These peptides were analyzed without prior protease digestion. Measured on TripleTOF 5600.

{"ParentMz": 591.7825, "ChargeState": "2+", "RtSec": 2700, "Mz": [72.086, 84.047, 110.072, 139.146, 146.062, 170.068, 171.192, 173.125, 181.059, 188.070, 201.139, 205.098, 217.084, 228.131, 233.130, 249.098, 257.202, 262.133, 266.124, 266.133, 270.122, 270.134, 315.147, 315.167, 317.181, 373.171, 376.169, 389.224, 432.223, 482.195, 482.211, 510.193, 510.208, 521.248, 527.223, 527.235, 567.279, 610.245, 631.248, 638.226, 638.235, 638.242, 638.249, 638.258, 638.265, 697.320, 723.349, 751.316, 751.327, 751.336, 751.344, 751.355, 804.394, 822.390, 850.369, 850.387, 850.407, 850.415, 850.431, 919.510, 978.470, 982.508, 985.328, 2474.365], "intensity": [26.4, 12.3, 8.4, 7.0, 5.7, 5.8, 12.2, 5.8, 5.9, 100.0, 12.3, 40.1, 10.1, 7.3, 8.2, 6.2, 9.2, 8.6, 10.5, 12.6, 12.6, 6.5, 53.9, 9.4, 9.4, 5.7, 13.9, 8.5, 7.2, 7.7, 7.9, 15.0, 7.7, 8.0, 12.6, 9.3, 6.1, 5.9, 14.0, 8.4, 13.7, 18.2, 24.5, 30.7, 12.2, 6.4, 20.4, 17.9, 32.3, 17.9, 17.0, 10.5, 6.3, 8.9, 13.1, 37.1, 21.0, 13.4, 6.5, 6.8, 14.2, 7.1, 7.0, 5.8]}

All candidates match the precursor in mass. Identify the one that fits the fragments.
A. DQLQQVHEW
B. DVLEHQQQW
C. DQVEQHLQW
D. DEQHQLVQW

D

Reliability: confident, 99%
Annotated peaks:
mz,ion
110.072,imm H
205.098,y1
217.084,a2
315.147,y2-H2O
376.169,b6²⁺
432.223,y3
482.195,a4
510.193,b4
638.249,b5
751.336,b6
850.407,b7
978.470,b8